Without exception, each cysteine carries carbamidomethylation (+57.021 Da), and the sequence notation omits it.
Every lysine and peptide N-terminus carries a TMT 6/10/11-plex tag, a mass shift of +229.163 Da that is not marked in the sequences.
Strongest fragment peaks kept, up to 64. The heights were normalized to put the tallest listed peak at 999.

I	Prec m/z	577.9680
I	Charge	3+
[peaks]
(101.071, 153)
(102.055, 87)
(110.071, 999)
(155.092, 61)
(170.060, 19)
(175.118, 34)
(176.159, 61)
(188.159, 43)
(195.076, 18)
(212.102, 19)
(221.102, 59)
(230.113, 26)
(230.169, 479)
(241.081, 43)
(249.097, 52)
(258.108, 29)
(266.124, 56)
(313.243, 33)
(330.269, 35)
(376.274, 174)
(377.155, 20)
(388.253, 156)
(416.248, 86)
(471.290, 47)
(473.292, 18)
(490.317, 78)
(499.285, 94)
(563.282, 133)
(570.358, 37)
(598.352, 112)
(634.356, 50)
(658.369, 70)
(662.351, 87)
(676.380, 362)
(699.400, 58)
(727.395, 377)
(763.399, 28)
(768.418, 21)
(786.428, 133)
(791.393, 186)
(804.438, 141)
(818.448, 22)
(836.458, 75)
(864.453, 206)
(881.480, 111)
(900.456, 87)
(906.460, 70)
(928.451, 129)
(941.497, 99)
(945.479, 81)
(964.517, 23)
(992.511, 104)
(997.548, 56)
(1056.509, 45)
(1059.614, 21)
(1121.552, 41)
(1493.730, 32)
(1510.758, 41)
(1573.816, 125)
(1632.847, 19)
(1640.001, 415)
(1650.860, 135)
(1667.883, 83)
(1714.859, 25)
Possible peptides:
- WM[Oxidation]VEHQEGNK (confidence 99%)
Modifications: oxidation on M2 | Chemical formula: C70[13C]8H120N18[15N]2O22S | Share of listed intensity explained: 71% | Taxon: Nematostella vectensis
Peak labels: [(101.07, "Imm-Q"), (102.06, "Imm-E"), (110.07, "Imm-H"), (230.11, "int(QE-CO)"), (230.17, "intact tag"), (258.11, "int(QE)"), (266.12, "int(HQ)"), (376.27, "y1"), (388.25, "a1"), (416.25, "b1"), (473.29, "y2-NH3"), (490.32, "y2"), (499.29, "b2-CH4SO"), (563.28, "b2"), (598.35, "b3-CH4SO"), (634.36, "a3"), (658.37, "y4-H2O"), (662.35, "b3"), (676.38, "y4"), (727.40, "b4-CH4SO"), (763.40, "a4"), (786.43, "y5-H2O"), (791.39, "b4"), (804.44, "y5"), (864.45, "b5-CH4SO"), (900.46, "a5"), (928.45, "b5"), (941.50, "y6"), (992.51, "b6-CH4SO"), (1056.51, "b6"), (1121.55, "b7-CH4SO")]

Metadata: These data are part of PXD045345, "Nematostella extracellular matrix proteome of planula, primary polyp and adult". Derived from Nematostella vectensis. Experimental condition: material: decellularized mesoglea (extracellular matrix). The sample was digested using trypsin. Which instrument? Q Exactive.